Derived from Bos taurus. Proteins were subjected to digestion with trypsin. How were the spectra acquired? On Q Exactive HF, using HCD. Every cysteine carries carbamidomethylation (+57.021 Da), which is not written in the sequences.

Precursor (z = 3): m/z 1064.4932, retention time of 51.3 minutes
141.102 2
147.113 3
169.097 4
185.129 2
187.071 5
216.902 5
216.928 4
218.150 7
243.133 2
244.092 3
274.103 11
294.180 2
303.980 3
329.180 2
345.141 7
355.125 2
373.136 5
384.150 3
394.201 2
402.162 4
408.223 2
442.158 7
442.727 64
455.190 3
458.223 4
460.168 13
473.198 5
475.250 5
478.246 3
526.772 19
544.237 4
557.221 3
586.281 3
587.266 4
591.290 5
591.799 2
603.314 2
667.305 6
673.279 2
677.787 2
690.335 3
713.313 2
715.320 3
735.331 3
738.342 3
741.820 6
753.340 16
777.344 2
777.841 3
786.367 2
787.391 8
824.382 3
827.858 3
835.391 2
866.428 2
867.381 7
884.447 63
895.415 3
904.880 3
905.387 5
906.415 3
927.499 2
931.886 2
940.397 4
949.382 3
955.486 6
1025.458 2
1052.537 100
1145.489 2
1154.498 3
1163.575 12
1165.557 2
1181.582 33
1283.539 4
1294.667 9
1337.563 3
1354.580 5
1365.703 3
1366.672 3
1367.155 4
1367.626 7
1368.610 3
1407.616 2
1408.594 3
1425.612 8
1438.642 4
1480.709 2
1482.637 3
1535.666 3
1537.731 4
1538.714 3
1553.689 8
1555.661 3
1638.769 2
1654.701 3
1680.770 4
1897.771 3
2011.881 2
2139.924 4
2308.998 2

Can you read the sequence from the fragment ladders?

With m/z 1064.4932 and charge 3+, the precursor has a neutral mass of 3190.458 Da.

y-ion ladder, read starting at the C-terminus, from H2O plus a proton (19.018):
y1 147.113: +128.095 = K
y2 218.150: +71.037 = A
y 475.250: +257.100 = a gap (could be A + W, or C(+57.02) + P, or E + Q, in either order)
y 603.314: +128.064 = Q
y 690.335: +87.021 = S
y 787.391: +97.056 = P
y 884.447: +97.056 = P
y 955.486: +71.039 = A
y 1052.537: +97.051 = P
y 1181.582: +129.045 = E
y 1294.667: +113.085 = L/I
y 1365.703: +71.036 = A
From the last y ion to the intact peptide (MH+): 1825.76 = a gap of unknown composition

b series, N-terminal residue first, counted from a proton (1.007):
b 187.071: +186.064 = a gap (could be W, or A + D, or E + G, in either order)
b 244.092: +57.021 = G
b 373.136: +129.044 = E
b 460.168: +87.032 = S
b 557.221: +97.053 = P
b 753.340: +196.119 = a gap (could be P + V, in either order)
b 867.381: +114.041 = N
b 1025.458: +158.077 = a gap (could be A + S, or G + T, in either order)
b 1154.498: +129.040 = E
b 1283.539: +129.041 = E
b 1354.580: +71.041 = A
b 1425.612: +71.032 = A
b 1482.637: +57.025 = G
b 1553.689: +71.052 = A

Given the precursor mass, the b ion at 1553.689 and the y ion at 1365.703 break bonds that are 273.08 apart: a gap of unknown composition

Putting the steps together: [186.064]GESP[196.119]N[158.077]EEAAGA[273.08]ALEPAPPSQ[257.100]AK. This is not a full sequence. Each L may be isoleucine.

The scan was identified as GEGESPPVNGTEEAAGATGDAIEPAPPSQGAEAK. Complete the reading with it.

Gap 186.064 -> GE (186.064)
Gap 196.119 -> PV (196.121)
Gap 158.077 -> GT (158.069)
Gap 273.08 -> TGD (273.096)
Gap 257.100 -> GAE (257.101)
Its calculated mass is 3190.454 Da, and the precursor gives 3190.458.

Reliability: 99%
Fragment assignments:
147.113 y1 +K
218.150 y2 +A
475.250 y5 +GAE
603.314 y6 +Q
690.335 y7 +S
787.391 y8 +P
394.201 y8^2
884.447 y9 +P
442.727 y9^2
955.486 y10 +A
478.246 y10^2
1052.537 y11 +P
526.772 y11^2
1181.582 y12 +E
591.290 y12^2
1294.667 y13 +I
1365.703 y14 +A
1480.709 y15 +D
1537.731 y16 +G
1366.672 y29^2
187.071 b2 +GE
244.092 b3 +G
373.136 b4 +E
460.168 b5 +S
557.221 b6 +P
753.340 b8 +PV
867.381 b9 +N
1025.458 b11 +GT
1154.498 b12 +E
1283.539 b13 +E
1354.580 b14 +A
1425.612 b15 +A
1482.637 b16 +G
1553.689 b17 +A
1654.701 b18 +T
2139.924 b23
329.180 y3-18
458.223 y5-17
586.281 y6-17
866.428 y9-18
1163.575 y12-18
355.125 b4-18
442.158 b5-18
735.331 b8-18
1337.563 b14-17
1407.616 b15-18
1408.594 b15-17
1535.666 b17-18
345.141 a4
141.102 internal-PA-28
169.097 internal-PA
185.129 internal-AI
243.133 internal-IE
274.103 internal-GES
294.180 internal-PPV
402.162 internal-NGTE
408.223 internal-PPVN